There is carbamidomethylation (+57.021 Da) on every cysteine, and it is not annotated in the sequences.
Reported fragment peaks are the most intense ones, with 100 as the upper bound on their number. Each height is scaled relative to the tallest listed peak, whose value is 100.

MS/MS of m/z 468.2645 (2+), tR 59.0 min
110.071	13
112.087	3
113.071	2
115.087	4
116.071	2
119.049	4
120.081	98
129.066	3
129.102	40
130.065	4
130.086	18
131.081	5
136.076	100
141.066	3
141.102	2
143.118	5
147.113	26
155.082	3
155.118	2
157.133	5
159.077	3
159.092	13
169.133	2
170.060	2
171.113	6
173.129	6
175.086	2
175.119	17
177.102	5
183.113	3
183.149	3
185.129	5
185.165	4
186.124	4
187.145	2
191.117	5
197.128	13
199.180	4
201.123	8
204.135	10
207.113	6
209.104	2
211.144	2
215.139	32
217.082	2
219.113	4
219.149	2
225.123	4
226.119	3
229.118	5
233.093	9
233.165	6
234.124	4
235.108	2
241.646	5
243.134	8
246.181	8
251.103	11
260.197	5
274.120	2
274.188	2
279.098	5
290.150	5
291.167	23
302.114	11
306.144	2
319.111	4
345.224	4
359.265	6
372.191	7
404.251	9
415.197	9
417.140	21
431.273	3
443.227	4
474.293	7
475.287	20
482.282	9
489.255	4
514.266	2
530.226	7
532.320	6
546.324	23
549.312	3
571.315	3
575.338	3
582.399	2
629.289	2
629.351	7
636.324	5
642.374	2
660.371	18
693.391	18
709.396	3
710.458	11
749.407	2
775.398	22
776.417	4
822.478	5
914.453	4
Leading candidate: ELFAALSGK (0.99)
Modified residues: none; Elemental formula: C43H70N10O13; Calculated mass: 934.5124 Da; Intensity explained: 39%; Bond coverage: 7 of 8; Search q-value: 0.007; Neutral mass: 934.514 Da; Order taken from the database: E1-L2
Interpreted peaks:
* 120.081 = imm. F
* 129.102 = y1-H2O+
* 130.086 = y1-NH3+
* 147.113 = y1+
* 186.124 = y2-H2O+
* 204.135 = y2+
* 215.139 = a2+
* 225.123 = b2-H2O+
* 243.134 = b2+
* 290.150 = internal-FAA
* 291.167 = y3+
* 372.191 = b3-H2O+
* 404.251 = y4+
* 443.227 = b4-H2O+
* 475.287 = y5+
* 514.266 = b5-H2O+
* 546.324 = y6+
* 693.391 = y7+

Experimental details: The enzyme used for digestion was trypsin. Spectra from Orbitrap Exploris 480, fragmentation method HCD.